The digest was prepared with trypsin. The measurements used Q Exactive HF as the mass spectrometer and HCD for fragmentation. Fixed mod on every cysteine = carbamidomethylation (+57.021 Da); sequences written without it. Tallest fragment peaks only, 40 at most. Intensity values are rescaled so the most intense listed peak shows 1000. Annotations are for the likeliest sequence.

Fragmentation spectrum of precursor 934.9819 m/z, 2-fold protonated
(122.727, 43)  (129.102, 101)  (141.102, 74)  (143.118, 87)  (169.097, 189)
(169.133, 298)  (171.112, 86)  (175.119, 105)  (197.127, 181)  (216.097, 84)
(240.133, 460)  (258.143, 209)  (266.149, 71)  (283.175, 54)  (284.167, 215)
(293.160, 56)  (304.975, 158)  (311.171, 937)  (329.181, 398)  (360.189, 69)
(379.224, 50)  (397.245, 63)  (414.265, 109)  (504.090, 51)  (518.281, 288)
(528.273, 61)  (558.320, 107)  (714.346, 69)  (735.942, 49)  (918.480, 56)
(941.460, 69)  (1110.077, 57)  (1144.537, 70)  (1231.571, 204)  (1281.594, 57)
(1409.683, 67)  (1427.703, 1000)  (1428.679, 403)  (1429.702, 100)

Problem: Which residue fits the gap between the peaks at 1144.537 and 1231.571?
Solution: Peak-to-peak difference 87.034; matches serine (S), residue mass 87.032.

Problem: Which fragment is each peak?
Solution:
284.167,y2 +HK
518.281,y4 +PH
1144.537,y9
1231.571,y10 +S
1427.703,y12 +PV
714.346,y12++
171.112,b2 +GL
258.143,b3 +S
329.181,b4 +A
129.102,y1-H2O
1409.683,y12-H2O
240.133,b3-H2O
311.171,b4-H2O
143.118,a2
169.133,internal PV-CO
197.127,internal PV
216.097,internal SQ
397.245,internal IPVS

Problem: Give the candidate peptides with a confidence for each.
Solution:
  GLSAIPVSTFYSQPHHK [99%]

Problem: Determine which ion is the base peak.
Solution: For m/z 1427.703, the assignment is y12: the last 12 residues (PVSTFYSQPHHK), charge 1+.

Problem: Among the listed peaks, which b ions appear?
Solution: b2, b3 and b4.

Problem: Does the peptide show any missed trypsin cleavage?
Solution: No site was missed.